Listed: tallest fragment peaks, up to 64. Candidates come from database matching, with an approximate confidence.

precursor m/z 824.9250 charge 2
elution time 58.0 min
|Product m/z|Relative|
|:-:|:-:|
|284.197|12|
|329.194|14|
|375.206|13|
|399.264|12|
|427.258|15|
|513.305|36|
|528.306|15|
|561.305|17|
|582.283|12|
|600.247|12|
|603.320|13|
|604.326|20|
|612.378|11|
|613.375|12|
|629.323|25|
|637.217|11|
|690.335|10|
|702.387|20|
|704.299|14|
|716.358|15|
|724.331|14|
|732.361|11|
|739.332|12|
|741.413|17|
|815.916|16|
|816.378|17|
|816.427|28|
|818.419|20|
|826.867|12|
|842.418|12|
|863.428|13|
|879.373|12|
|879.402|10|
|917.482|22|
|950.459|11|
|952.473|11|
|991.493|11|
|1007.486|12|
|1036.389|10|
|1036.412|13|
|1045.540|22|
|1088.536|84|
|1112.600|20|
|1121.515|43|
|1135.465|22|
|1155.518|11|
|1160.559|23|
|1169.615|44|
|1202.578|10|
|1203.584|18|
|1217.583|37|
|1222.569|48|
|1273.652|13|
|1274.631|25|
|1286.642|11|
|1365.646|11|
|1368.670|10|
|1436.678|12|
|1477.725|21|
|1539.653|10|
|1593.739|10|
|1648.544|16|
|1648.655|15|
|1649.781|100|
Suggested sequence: VIDVTGGGSFSPEEVR (prob. 90%)
Formula: C71H113N19O26 | Monoisotopic mass: 1647.8104 Da | Mass error: +15.2 ppm | Explained intensity: 19% | Protein's organism: Homo sapiens | Neutral mass: 1647.835 Da | Residues the ladder does not order: V1-I2, D3-V4, P12-R16
Fragment matches: y12 1222.569, y11 1121.515, y5 629.323, prec-H2O^2 815.916, b5 528.306, b4 427.258, y6 716.358, y7 863.428, y14 1436.678, a4 399.264, y9 1007.486, y8 950.459

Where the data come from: Sample source (organism): Homo sapiens. The sample: material: cerebral cortex; clinical group: chronic traumatic encephalopathy; extract: sarkosyl-insoluble fraction. The digestion used trypsin. The data come from timsTOF Pro.